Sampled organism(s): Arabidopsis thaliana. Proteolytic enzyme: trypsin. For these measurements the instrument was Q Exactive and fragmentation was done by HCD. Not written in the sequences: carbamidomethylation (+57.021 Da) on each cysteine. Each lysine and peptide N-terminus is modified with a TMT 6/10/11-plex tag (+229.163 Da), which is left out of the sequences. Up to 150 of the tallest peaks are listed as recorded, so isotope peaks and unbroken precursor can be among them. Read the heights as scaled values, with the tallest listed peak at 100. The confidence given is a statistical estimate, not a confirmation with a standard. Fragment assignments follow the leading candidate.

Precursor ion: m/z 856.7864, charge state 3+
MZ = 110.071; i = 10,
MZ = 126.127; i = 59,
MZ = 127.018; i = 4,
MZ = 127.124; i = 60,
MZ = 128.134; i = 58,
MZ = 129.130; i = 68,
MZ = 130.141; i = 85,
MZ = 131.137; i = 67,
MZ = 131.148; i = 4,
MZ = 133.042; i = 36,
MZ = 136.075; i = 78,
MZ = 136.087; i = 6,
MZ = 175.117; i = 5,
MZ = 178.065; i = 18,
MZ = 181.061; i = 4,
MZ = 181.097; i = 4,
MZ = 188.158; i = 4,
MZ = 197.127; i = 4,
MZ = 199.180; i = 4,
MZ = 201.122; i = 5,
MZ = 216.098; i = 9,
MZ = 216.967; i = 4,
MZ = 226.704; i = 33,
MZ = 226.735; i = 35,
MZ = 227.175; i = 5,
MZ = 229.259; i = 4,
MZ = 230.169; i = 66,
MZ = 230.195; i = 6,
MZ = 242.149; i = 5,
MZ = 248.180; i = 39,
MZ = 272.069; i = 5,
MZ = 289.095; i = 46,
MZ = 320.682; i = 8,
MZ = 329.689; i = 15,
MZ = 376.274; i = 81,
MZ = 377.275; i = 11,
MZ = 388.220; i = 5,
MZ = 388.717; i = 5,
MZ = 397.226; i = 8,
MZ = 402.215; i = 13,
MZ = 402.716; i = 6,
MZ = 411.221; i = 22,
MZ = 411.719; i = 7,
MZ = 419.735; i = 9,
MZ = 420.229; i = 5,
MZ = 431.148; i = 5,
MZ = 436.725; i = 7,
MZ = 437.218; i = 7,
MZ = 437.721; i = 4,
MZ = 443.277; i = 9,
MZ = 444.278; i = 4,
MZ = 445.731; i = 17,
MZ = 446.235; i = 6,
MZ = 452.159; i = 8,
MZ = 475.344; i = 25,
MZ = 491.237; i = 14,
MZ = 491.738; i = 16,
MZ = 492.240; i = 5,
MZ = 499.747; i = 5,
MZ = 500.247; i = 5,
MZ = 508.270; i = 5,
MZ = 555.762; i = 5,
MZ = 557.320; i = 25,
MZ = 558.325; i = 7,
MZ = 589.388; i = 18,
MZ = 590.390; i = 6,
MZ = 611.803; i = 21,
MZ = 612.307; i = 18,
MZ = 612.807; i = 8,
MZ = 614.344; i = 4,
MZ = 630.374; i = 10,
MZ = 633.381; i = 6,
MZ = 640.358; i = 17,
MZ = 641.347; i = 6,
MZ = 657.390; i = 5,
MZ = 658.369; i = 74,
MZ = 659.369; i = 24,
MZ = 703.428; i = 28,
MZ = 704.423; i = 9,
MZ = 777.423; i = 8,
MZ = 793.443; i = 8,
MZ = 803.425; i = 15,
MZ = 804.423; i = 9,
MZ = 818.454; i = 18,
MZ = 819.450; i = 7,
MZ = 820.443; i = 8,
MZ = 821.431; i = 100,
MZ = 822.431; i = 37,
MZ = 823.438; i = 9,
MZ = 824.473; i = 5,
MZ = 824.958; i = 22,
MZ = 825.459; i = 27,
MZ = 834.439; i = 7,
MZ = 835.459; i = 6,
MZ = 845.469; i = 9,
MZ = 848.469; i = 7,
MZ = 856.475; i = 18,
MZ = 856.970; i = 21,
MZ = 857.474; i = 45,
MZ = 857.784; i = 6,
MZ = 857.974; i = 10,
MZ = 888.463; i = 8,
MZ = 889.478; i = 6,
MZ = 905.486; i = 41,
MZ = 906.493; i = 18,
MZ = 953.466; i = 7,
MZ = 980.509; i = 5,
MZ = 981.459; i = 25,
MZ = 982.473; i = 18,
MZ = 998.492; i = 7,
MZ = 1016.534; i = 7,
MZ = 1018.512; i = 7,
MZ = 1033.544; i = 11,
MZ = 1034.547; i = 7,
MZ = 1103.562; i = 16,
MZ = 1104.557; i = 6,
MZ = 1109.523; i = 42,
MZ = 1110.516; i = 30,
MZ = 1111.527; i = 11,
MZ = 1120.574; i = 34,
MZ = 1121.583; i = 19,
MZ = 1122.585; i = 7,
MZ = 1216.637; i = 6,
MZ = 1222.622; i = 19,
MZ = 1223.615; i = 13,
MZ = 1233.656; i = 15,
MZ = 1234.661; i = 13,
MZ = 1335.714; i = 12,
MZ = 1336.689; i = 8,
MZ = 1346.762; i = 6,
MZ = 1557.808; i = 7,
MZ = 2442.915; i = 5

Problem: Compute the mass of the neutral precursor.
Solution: That works out to 2567.337 Da: (m/z − 1.00728) × 3.

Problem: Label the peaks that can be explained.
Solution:
mz,ion
821.43,b6
130.14,reporter
376.27,y1
136.08,Y immonium
658.37,b5
129.13,reporter
131.14,reporter
230.17,whole tag
127.12,reporter
126.13,reporter
128.13,reporter
289.10,CQ internal
1109.52,b8
905.49,y6
822.43,b6 13C
133.04,C(cam) immonium
1120.57,y8
1110.52,b8 13C
703.43,y4
475.34,y2
557.32,b4
981.46,b7
659.37,b5 13C
1222.62,b9
1121.58,y8 13C
982.47,b7 13C
818.45,y5
906.49,y6 13C
589.39,y3
640.36,b5-H2O
1103.56,y8-NH3
803.43,b6-H2O
1233.66,y9
1223.62,b9 13C
1234.66,y9 13C
1033.54,y7
1111.53,b8 13C2
377.28,y1 13C
630.37,a5
704.42,y4 13C
804.42,b6-H2O 13C
823.44,b6 13C2
443.28,b3
216.10,NT internal
793.44,a6
888.46,y6-NH3
452.16,YCQ internal
1016.53,y7-NH3
558.33,b4 13C
953.47,a7
819.45,y5 13C
1034.55,y7 13C
1122.59,y8 13C2
1346.76,y10
889.48,y6-NH3 13C
590.39,y3 13C
1216.64,y9-NH3
1104.56,y8-NH3 13C
641.35,b5-NH3
508.27,y7-H2O^2
242.15,QL internal
431.15,SDNN internal
201.12,LS internal
227.18,LL internal
199.18,LL-CO internal
131.15,reporter
444.28,b3 13C

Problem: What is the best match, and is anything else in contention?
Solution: AAANTYCQLLLSQSDNNVK
ID confidence: very strong, 99%

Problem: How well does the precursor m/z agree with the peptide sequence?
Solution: Referenced to the computed m/z of 856.7879, the error is -1.8 ppm.

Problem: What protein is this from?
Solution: Coatomer subunit beta-1 (At4g31480, Q9SV21), residues 278 to 296; it is shared, with other genes numbering 2.

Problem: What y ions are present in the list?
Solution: y1, y2, y3, y4, y5, y6, y7, y8, y9 and y10.